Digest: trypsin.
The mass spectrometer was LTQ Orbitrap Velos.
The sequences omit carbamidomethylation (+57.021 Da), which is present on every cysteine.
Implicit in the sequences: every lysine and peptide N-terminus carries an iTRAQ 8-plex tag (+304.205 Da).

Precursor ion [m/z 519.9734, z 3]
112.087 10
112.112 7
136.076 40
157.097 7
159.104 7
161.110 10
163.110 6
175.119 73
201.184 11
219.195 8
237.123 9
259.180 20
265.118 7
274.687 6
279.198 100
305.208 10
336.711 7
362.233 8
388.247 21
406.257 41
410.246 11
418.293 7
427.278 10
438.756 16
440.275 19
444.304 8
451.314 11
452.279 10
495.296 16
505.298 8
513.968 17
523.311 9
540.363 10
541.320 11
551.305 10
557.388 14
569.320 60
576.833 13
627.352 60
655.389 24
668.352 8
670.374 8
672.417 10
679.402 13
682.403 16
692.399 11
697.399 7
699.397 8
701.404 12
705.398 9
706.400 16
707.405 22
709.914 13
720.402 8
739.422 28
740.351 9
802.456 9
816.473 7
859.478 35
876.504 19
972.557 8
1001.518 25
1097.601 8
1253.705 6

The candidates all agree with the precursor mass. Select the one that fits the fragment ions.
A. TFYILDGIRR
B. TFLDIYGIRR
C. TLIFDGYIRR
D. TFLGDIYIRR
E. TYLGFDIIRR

Choose E, TYLGFDIIRR. The b and y ion matches total 5 for A, 5 for B, 5 for C, 5 for D and 17 for E.

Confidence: firm
Interpreted peaks: immonium R-NH3 (112.087) | immonium Y (136.076) | y1 (175.119) | y4^2+ (279.198) | y5^2+ (336.711) | b1 (406.257) | y6^2+ (410.246) | y3-NH3 (427.278) | y7^2+ (438.756) | y3 (444.304) | y8^2+ (495.296) | prec-H2O^3+ (513.968) | y4-NH3 (540.363) | b2-H2O (551.305) | y4 (557.388) | b2 (569.320) | y9^2+ (576.833) | y5-NH3 (655.389) | y5 (672.417) | b3 (682.403) | b9^2+ (692.399) | b4 (739.422) | y6-NH3 (802.456) | y7-NH3 (859.478) | y7 (876.504) | y8-NH3 (972.557) | b6 (1001.518)